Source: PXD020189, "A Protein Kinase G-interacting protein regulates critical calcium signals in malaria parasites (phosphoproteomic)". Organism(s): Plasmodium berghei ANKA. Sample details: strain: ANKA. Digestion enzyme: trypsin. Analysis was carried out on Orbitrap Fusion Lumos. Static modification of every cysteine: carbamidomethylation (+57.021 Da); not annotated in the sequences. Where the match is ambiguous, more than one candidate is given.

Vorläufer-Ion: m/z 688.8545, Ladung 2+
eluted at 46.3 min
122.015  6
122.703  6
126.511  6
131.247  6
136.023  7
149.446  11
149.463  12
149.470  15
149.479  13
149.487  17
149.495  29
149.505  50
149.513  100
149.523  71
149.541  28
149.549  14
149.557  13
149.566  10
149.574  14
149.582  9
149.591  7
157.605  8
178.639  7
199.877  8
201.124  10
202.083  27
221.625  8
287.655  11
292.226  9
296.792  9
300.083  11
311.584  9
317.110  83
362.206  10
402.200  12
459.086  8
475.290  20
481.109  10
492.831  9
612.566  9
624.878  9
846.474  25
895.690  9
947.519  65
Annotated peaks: 202.083 is b2, 300.083 is b3-NH3, 317.110 is b3, 362.206 is y3, 475.290 is y4, 846.474 is y8, 947.519 is y9
First choice: SNDITGSNILTNK, probability 0.99
Intensity explained: 29%; Bond coverage: 6 of 12; Source protein: Serine/threonine protein kinase, putative (PBANKA_1306900, A0A509AP72); Organism: Plasmodium berghei